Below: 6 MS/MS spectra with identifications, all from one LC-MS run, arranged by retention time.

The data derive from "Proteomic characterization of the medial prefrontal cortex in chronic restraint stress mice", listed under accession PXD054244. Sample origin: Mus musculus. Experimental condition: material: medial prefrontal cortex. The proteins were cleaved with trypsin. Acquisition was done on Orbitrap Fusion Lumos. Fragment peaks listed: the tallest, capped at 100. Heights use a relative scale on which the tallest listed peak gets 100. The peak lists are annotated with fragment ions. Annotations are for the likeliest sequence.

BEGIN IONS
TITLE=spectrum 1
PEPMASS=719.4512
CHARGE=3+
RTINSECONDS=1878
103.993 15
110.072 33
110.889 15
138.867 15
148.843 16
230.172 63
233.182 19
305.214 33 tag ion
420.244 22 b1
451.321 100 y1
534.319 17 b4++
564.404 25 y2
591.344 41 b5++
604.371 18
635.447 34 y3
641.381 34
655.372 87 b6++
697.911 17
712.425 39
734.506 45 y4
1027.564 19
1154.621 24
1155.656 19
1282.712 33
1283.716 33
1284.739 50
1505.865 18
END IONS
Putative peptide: (tmtpro)-DK(tmtpro)NTNQIVAIK(tmtpro) (very high, 99%)
Mods: a TMTpro tag on the N-terminus, a TMTpro tag on K2 and a TMTpro tag on K11 | Bonds covered: 8 of 10

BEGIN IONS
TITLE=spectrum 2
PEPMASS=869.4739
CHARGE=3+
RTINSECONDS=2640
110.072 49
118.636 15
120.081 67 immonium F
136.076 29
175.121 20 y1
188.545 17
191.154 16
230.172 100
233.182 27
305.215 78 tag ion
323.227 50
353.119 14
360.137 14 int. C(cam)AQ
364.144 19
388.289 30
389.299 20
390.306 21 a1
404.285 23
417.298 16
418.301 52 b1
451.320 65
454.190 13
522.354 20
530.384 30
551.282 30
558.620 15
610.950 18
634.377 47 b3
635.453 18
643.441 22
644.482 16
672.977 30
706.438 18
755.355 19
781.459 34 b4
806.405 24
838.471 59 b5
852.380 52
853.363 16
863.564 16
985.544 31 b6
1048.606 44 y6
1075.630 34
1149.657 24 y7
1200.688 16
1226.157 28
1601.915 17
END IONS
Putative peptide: (tmtpro)-LTDFGFC(cam)AQITPEQSK(tmtpro)R (high, 90%)
Mods: a TMTpro tag on the N-terminus, carbamidomethylation on C7 and a TMTpro tag on K16 | Bonds covered: 8 of 16

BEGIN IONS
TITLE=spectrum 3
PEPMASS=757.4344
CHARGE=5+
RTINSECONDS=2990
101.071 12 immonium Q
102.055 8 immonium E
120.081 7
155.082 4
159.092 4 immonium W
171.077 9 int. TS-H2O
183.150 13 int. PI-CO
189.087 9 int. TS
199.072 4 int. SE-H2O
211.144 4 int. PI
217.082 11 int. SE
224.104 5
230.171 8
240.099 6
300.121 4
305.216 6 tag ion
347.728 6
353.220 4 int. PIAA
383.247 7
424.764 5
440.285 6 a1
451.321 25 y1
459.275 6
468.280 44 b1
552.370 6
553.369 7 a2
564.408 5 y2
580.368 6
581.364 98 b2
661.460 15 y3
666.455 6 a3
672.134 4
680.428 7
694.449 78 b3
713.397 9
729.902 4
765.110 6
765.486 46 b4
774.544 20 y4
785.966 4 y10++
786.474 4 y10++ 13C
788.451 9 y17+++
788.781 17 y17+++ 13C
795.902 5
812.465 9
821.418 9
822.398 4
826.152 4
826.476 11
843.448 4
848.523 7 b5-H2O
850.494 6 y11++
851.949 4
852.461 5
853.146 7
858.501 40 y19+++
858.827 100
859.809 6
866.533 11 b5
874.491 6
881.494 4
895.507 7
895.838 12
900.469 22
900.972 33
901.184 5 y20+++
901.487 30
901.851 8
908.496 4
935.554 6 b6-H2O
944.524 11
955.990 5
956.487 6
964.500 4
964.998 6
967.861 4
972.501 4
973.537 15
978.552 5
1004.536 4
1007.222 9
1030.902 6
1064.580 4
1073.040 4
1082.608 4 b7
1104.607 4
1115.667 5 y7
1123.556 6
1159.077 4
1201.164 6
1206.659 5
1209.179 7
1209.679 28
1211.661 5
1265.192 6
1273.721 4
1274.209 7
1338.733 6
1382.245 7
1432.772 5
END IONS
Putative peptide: (tmtpro)-YLIATSEQPIAALHRDEWLRPEDLPIK(tmtpro) (very high, 99%)
Mods: a TMTpro tag on the N-terminus and a TMTpro tag on K27 | Bonds covered: 15 of 26
Another precursor seems to contribute: (tmtpro)-GFGFVC(cam)FSSPEEATK(tmtpro), charge 3, m/z 757.73; its peaks: y2 552.370, b4 713.397, b5 812.465, y5 881.494, b6 972.501, y6 978.552

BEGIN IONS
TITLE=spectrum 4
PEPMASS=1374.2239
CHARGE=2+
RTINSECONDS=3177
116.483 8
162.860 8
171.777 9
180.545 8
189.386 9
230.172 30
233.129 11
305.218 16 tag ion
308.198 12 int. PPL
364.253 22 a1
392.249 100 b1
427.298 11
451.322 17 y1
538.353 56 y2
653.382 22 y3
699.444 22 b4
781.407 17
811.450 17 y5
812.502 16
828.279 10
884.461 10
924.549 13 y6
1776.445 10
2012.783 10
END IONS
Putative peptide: (tmtpro)-SPPLLGSESPYEDFLSADSK(tmtpro) (high, 90%)
Mods: a TMTpro tag on the N-terminus and a TMTpro tag on K20 | Bonds covered: 7 of 19

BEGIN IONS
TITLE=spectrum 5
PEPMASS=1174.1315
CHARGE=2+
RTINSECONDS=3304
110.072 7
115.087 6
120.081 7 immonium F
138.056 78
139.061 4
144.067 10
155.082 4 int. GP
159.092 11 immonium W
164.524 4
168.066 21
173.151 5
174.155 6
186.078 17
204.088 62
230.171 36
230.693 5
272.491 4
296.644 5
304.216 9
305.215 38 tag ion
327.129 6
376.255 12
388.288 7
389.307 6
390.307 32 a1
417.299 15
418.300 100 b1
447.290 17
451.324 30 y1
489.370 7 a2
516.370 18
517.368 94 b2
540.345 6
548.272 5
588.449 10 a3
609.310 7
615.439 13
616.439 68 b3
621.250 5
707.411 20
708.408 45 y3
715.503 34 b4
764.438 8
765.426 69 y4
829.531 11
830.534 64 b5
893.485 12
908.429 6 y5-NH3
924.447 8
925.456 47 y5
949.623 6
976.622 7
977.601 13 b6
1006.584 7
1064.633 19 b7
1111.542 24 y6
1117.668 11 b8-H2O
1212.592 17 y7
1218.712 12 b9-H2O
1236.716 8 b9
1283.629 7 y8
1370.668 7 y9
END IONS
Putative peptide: (tmtpro)-LVVVDFSATWC(cam)GPC(cam)K(tmtpro) (very high, 99%)
Mods: a TMTpro tag on the N-terminus, carbamidomethylation on C11, carbamidomethylation on C14 and a TMTpro tag on K15 | Bonds covered: 13 of 14

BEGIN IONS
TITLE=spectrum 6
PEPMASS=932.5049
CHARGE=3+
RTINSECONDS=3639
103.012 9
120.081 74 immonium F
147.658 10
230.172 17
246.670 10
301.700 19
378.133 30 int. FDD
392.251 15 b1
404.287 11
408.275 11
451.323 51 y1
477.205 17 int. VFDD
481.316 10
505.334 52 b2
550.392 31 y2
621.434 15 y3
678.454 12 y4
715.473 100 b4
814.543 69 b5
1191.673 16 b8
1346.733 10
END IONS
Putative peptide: (tmtpro)-SLPIVFDDFVDMEFGTGAVK(tmtpro) (high, 90%)
Mods: a TMTpro tag on the N-terminus and a TMTpro tag on K20 | Bonds covered: 9 of 19